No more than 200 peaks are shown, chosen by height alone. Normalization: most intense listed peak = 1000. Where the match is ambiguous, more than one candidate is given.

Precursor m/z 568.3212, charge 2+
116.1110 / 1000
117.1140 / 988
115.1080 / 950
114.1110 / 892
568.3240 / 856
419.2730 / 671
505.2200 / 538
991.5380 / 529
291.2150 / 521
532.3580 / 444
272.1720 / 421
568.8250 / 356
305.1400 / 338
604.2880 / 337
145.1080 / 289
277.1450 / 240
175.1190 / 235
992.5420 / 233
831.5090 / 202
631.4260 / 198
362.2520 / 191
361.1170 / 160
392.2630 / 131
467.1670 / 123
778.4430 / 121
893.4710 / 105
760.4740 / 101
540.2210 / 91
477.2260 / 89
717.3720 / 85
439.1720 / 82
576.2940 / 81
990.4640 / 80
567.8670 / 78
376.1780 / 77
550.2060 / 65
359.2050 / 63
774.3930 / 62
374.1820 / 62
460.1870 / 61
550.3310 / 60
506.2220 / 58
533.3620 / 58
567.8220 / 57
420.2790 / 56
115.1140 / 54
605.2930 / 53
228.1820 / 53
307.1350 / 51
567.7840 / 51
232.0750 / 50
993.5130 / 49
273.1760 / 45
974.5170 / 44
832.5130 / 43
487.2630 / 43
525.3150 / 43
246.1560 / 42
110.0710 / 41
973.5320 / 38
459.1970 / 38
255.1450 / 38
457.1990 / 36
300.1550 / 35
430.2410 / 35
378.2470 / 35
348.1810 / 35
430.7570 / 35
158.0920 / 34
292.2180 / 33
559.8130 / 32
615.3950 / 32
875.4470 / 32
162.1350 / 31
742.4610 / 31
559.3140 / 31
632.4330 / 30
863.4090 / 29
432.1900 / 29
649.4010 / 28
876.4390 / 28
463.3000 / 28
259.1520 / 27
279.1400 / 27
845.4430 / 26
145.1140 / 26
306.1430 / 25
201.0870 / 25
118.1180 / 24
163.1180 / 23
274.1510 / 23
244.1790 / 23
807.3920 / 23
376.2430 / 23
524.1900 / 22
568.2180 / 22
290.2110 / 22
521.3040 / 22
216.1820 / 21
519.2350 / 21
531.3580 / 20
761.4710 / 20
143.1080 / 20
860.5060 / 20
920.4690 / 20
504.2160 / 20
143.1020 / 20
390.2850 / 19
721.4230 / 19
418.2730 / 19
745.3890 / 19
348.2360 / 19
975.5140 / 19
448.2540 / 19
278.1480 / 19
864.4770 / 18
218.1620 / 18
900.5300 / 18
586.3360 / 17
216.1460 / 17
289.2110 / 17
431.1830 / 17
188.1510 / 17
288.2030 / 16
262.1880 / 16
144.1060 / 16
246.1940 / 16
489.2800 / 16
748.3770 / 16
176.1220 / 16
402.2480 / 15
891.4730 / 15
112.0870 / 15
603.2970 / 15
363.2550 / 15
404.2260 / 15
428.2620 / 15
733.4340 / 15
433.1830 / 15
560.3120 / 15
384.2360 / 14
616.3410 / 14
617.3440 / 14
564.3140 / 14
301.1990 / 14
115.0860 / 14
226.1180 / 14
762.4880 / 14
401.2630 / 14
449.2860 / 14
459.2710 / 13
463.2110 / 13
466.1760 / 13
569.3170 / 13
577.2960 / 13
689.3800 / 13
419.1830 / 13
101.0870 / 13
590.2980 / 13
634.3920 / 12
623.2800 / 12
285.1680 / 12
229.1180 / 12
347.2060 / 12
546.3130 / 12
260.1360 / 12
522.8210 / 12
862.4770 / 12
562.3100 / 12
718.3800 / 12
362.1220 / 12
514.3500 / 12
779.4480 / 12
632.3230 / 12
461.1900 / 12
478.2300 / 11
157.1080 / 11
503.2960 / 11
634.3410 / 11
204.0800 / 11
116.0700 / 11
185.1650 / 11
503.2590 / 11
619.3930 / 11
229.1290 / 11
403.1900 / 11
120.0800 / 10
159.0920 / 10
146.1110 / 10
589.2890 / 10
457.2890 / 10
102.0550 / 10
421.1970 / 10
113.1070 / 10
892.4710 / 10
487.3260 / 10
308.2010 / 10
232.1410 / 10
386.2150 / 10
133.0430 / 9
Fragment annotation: 102.0550: immonium E | 114.1110: reporter ion | 115.1080: reporter ion | 115.1140: reporter ion | 116.1110: reporter ion | 117.1140: reporter ion | 118.1180: reporter ion isotope | 133.0430: immonium C(cam) | 145.1080: cleaved tag | 146.1110: cleaved tag isotope | 201.0870: int(AE) | 229.1180: int(EV) | 277.1450: a1 | 278.1480: a1 isotope | 291.2150: y1 | 292.2180: y1 isotope | 300.1550: int(AEV) | 305.1400: b1 | 306.1430: b1 isotope | 348.1810: a2 | 362.2520: y2 | 363.2550: y2 isotope | 376.1780: b2 | 401.2630: y3-H2O | 402.2480: y3-NH3 | 419.2730: y3 | 420.2790: y3 isotope | 477.2260: a3 | 478.2300: a3 isotope | 505.2200: b3 | 506.2220: b3 isotope | 514.3500: y4-H2O | 532.3580: y4 | 533.3620: y4 isotope | 559.3140: precursor-H2O++ | 559.8130: precursor-NH3++ | 560.3120: precursor-NH3++ isotope | 568.3240: precursor++ | 568.8250: precursor++ isotope | 576.2940: a4 | 577.2960: a4 isotope | 604.2880: b4 | 605.2930: b4 isotope | 631.4260: y5 | 632.4330: y5 isotope | 689.3800: a5 | 717.3720: b5 | 718.3800: b5 isotope | 742.4610: y6-H2O | 760.4740: y6 | 761.4710: y6 isotope | 774.3930: b6 | 831.5090: y7 | 832.5130: y7 isotope
Proposed sequence: [+144.1021]-C[+57.0215]AEVIGAK[+144.1021] (prob. 99%)
Molecular formula: C43[13C]6H86N12[15N]2O14S | Calculated monoisotopic mass: 1134.6311 Da | Explained intensity: 66% | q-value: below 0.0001 | Protein match: Isoleucine--tRNA ligase, mitochondrial (Iars2, Q8BIJ6) | Neutral mass: 1134.628 Da | Order not shown by the fragments: none

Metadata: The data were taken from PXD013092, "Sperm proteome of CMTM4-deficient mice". The sample was taken from Mus musculus. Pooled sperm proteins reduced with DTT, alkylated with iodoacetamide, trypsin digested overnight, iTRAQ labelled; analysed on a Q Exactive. The proteins had been digested by trypsin. These spectra were measured on Q Exactive.